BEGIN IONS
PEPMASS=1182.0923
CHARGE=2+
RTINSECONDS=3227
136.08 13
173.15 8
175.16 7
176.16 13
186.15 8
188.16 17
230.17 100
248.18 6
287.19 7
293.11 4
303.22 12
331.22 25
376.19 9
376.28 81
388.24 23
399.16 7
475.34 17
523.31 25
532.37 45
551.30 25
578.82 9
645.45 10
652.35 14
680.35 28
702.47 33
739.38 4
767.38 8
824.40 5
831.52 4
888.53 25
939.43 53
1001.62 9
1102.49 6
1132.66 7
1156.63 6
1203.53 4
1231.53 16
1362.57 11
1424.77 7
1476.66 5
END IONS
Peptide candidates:
1) [+229.1629]-TGYESGDYEMLGEGLGVK[+229.1629] [high]
Mods: a TMT 6/10/11-plex tag on the N-terminus and a TMT 6/10/11-plex tag on K18 | Elemental formula: C98[13C]8H165N21[15N]2O35S | Error: -2.9 ppm | Precursor neutral mass: 2362.170 Da | Order taken from the database: none
Fragment ions:
136.08 → imm Y
230.17 → whole tag
293.11 → int(YE)
303.22 → a1
331.22 → b1
376.28 → y1
388.24 → b2
475.34 → y2
523.31 → a3
532.37 → y3
551.30 → b3
645.45 → y4
652.35 → a4
680.35 → b4
702.47 → y5
739.38 → a5
767.38 → b5
824.40 → b6
831.52 → y6
888.53 → y7
939.43 → b7
1001.62 → y8
1102.49 → b8
1132.66 → y9
1203.53 → a9
1231.53 → b9
1362.57 → b10
1424.77 → y11

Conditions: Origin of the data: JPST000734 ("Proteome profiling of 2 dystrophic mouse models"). The origin of the sample is Mus musculus. Recorded for this sample: strain: C57BL/6 background; material: tibialis anterior muscle; health: mixed: healthy and Duchenne muscular dystrophy models; time: 16 weeks of age; multiplexed genotypes: wild type, mdx, mdx52 (3 mice each); fraction: IEF fraction 19. Cleaved with trypsin. The mass spectrometer used was Q Exactive, with HCD as the fragmentation method.